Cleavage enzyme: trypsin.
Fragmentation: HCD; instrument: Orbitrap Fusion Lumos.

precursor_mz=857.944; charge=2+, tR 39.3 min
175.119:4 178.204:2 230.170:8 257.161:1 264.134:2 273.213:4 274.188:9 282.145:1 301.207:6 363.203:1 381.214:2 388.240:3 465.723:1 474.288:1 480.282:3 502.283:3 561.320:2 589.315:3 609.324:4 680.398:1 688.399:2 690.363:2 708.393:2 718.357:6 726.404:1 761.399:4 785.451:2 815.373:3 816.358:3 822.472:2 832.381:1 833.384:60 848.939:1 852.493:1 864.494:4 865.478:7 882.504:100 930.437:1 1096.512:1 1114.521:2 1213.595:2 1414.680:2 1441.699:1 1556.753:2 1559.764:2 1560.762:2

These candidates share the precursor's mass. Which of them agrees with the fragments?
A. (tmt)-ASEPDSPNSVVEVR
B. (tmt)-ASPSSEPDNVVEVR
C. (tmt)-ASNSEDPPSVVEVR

Pick C, (tmt)-ASNSEDPPSVVEVR.

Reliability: high
Fragment assignments: 175.119 y(1), 230.170 cleaved tag, 257.161 y(2)-NH3, 264.134 int PPS-H2O, 273.213 a(1), 274.188 y(2), 282.145 int PPS, 301.207 b(1), 381.214 int PPSV, 388.240 b(2), 474.288 a(3), 480.282 int PPSVV, 502.283 b(3), 561.320 a(4), 589.315 b(4), 609.324 int PPSVVE, 688.399 y(6), 690.363 a(5), 718.357 b(5), 785.451 y(7), 815.373 b(6)-H2O, 816.358 b(6)-NH3, 833.384 b(6), 848.939 parent-H2O++, 864.494 y(8)-H2O, 865.478 y(8)-NH3, 882.504 y(8), 930.437 b(7), 1096.512 b(9)-H2O, 1114.521 b(9), 1213.595 b(10), 1414.680 y(13), 1441.699 b(12)